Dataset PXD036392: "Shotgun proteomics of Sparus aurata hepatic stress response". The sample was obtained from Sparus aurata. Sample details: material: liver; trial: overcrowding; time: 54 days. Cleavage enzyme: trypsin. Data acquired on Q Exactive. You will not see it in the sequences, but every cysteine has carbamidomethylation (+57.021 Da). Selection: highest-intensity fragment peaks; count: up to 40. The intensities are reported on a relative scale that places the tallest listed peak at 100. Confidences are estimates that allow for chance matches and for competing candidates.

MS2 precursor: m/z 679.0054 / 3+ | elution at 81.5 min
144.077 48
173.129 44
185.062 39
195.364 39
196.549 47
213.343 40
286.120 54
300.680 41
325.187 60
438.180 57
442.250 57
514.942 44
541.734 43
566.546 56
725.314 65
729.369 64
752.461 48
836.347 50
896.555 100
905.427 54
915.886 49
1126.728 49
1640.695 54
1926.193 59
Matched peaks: y3 +CMK at 438.180; y6 +GMV at 725.314; b7 at 752.461; y7-NH3 at 836.347
Shortlist:
* TKPNLVVTVDDQGMVCMK (prob. 60%)
Neutral mass: 2033.994 Da